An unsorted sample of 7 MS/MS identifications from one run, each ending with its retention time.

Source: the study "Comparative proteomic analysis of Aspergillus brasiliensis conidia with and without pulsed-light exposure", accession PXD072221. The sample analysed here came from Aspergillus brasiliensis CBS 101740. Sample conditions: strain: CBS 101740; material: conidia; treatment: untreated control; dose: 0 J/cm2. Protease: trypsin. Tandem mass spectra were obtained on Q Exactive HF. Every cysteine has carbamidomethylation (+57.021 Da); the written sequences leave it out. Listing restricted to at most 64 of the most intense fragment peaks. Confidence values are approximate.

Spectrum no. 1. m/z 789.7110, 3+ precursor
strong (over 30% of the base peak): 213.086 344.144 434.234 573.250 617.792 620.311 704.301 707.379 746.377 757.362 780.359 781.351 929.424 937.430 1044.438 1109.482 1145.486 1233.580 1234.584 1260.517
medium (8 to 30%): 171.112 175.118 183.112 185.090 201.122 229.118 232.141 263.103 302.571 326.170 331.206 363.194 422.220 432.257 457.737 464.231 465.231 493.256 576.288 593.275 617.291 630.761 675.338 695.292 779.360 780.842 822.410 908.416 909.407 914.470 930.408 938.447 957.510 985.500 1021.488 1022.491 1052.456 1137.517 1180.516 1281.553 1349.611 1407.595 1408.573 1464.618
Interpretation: IERFEAPAATTAGDDDGFATVGR
Confidence: confident
Close rivals: -
Interpreted peaks: {"y1": 175.12, "y2": 232.14, "y3": 331.21, "y4": 432.26, "y7": 707.38, "y8": 822.41, "y9": 937.43, "y10": 1052.46, "y11": 1109.48, "y12": 1180.52, "y13": 1281.55, "b5": 675.34, "b6": 746.38, "b7^2": 422.22, "b8": 914.47, "b8^2": 457.74, "b9": 985.50, "b9^2": 493.26, "a9": 957.51}
RT (min): 49.2

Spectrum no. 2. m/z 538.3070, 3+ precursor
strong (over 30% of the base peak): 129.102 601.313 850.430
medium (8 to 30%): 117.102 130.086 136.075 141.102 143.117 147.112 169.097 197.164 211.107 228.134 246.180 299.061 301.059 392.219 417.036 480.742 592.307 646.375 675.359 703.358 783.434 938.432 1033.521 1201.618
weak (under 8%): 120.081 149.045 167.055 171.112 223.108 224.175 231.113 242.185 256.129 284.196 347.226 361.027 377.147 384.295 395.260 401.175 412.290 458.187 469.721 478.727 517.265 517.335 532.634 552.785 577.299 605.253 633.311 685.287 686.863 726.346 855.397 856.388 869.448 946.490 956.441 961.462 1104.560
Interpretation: KLGLPASYHEGLTVK
Confidence: confident
Close rivals: -
Interpreted peaks: {"y1": 147.11, "y2": 246.18, "y3": 347.23, "y5": 517.34, "y6": 646.38, "y7": 783.43, "y7^2": 392.22, "y8": 946.49, "y9": 1033.52, "y9^2": 517.27, "y10": 1104.56, "y10^2": 552.79, "y11": 1201.62, "y11^2": 601.31, "b2": 242.19, "b4": 412.29, "b11^2": 577.30, "y1-H2O": 129.10, "y1-NH3": 130.09, "y11-H2O^2": 592.31, "b2-H2O": 224.18, "b3-H2O^2": 141.10, "b4-NH3": 395.26, "b13-H2O^2": 675.36, "a4": 384.30, "p-NH3^3": 532.63, "int LG-CO": 143.12, "int PA": 169.10, "int LG": 171.11, "int PAS": 256.13, "int LGL": 284.20, "int PASYHE": 685.29, "Imm-Y": 136.08}
RT (min): 32.6

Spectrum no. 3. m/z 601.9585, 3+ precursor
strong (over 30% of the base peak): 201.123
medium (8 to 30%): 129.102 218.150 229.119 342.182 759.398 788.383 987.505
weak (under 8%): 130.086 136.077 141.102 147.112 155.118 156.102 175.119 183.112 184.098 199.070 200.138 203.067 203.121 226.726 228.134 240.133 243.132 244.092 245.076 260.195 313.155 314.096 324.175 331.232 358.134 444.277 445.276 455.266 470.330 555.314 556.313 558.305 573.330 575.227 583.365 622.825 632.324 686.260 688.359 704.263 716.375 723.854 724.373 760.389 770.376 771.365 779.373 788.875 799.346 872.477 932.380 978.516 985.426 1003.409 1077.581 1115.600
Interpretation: DIESDEKDLADQNIAK
Confidence: confident
Close rivals: -
Interpreted peaks: {"y1": 147.11, "y2": 218.15, "y3": 331.23, "y4": 445.28, "y5": 573.33, "y6": 688.36, "y7": 759.40, "y8": 872.48, "y9": 987.51, "y10": 1115.60, "y10^2": 558.31, "y11^2": 622.83, "y13^2": 723.85, "y14^2": 788.38, "b2": 229.12, "b8": 932.38, "y1-H2O": 129.10, "y1-NH3": 130.09, "y2-H2O": 200.14, "y5-NH3": 556.31, "y14-H2O^2": 779.37, "b7-H2O": 799.35, "a2": 201.12, "int SD": 203.07, "int NI": 228.13, "int IE": 243.13, "int DQ": 244.09, "int DE": 245.08, "int DQN": 358.13}
RT (min): 43.2

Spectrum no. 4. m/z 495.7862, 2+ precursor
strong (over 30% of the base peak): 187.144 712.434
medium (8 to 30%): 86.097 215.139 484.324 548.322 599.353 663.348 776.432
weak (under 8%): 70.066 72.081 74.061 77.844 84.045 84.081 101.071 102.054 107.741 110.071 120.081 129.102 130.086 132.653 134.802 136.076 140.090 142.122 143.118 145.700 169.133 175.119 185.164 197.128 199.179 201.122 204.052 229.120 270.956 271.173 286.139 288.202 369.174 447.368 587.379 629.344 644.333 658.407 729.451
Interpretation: TILDLM[+15.9949]LR
Confidence: confident
Close rivals: -
Interpreted peaks: {"y1": 175.12, "y2": 288.20, "y4": 548.32, "y5": 663.35, "y6": 776.43, "b2": 215.14, "y2-NH3": 271.17, "y4-CH4SO": 484.32, "y5-CH4SO": 599.35, "y6-CH4SO": 712.43, "b2-H2O": 197.13, "a1": 74.06, "a2": 187.14, "int LD-CO": 201.12, "int LD": 229.12, "Imm-L/I": 86.10}
RT (min): 62.1

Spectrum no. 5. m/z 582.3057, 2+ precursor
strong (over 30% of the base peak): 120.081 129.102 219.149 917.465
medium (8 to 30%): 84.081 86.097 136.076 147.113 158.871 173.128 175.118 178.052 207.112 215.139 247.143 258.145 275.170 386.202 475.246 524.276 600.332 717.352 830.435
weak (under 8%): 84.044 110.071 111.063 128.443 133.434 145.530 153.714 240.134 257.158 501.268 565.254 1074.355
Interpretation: FVSLNQAEQK
Confidence: confident
Close rivals: -
Interpreted peaks: {"y1": 147.11, "y2": 275.17, "y4": 475.25, "y6": 717.35, "y7": 830.44, "y8": 917.47, "b2": 247.14, "y1-H2O": 129.10, "y2-H2O": 257.16, "y2-NH3": 258.15, "y3-H2O": 386.20, "a2": 219.15, "Imm-E-H2O": 84.04, "Imm-K-NH3": 84.08, "Imm-L/I": 86.10, "Imm-F": 120.08}
RT (min): 27.8

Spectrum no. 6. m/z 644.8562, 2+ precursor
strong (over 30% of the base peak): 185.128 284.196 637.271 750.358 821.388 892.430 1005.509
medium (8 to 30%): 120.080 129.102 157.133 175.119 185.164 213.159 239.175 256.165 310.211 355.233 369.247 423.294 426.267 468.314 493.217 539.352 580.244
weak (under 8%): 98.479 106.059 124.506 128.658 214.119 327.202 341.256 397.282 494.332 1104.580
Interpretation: ALVLAALGSGTCR
Confidence: confident
Close rivals: -
Interpreted peaks: {"y1": 175.12, "y4": 493.22, "y5": 580.24, "y6": 637.27, "y7": 750.36, "y8": 821.39, "y9": 892.43, "y10": 1005.51, "y11": 1104.58, "b2": 185.13, "b3": 284.20, "b4": 397.28, "b5": 468.31, "b6": 539.35, "a2": 157.13, "int LV-CO": 185.16, "int LV": 213.16, "int LAA": 256.17, "int VLAA": 355.23, "int LAAL": 369.25}
RT (min): 53.9

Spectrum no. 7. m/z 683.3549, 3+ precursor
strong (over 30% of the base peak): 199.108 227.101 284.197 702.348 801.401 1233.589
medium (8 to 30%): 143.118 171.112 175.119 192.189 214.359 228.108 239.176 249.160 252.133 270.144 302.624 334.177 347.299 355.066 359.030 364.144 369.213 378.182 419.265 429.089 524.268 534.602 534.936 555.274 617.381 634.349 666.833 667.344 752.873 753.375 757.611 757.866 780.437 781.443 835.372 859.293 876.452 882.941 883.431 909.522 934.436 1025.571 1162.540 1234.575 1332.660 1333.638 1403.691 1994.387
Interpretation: LGIYPTAVADIVGRDECAK
Confidence: confident
Close rivals: -
Interpreted peaks: {"y3": 378.18, "y7": 835.37, "y8": 934.44, "y9^2": 524.27, "y10": 1162.54, "y11": 1233.59, "y12": 1332.66, "y12^2": 666.83, "y13": 1403.69, "y13^2": 702.35, "y14^2": 752.87, "y15^2": 801.40, "y16^2": 882.94, "b2": 171.11, "b3": 284.20, "y5-H2O^2": 302.62, "a2": 143.12, "int PT": 199.11, "int PTA-H2O": 252.13, "int PTA": 270.14, "int GIY": 334.18, "int PTAV": 369.21, "int PTAVAD": 555.27, "y14^2+i": 753.38}
RT (min): 64.5